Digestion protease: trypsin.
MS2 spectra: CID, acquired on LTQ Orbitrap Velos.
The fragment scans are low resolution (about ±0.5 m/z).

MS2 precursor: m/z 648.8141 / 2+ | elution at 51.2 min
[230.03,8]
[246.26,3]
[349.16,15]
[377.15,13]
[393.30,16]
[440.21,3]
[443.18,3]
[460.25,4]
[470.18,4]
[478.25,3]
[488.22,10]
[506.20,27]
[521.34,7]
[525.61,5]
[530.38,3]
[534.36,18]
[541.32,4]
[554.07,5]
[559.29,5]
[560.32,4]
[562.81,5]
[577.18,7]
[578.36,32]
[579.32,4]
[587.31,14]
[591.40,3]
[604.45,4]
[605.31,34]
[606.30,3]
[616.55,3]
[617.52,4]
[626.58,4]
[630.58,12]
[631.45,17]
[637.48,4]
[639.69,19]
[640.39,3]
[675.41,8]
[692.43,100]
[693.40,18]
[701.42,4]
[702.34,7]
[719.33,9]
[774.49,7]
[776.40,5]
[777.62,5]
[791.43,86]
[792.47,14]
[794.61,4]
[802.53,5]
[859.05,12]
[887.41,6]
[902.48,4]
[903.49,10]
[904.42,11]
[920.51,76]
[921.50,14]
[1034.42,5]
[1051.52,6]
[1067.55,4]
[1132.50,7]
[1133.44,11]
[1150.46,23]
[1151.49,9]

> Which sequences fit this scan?
DGGFEVNGQFVK, probability 0.99

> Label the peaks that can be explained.
230.03 b3+; 246.26 y2+; 349.16 a4+; 377.15 b4+; 393.30 y3+; 478.25 a5+; 488.22 b5-H2O+; 506.20 b5+; 521.34 y4+; 534.36 y9++; 562.81 y10++; 578.36 y5+; 579.32 y5+ isotope; 587.31 b6-H2O+; 591.40 y11++; 605.31 b6+; 606.30 b6+ isotope; 639.69 precursor-H2O++; 675.41 y6-NH3+; 692.43 y6+; 693.40 y6+ isotope; 701.42 b7-H2O+; 702.34 b7-NH3+; 719.33 b7+; 774.49 y7-NH3+; 776.40 b8+; 791.43 y7+; 792.47 y7+ isotope; 887.41 b9-NH3+; 902.48 y8-H2O+; 903.49 y8-NH3+; 904.42 b9+; 920.51 y8+; 921.50 y8+ isotope; 1034.42 b10-NH3+; 1051.52 b10+; 1067.55 y9+; 1132.50 b11-H2O+; 1133.44 b11-NH3+; 1150.46 b11+; 1151.49 b11+ isotope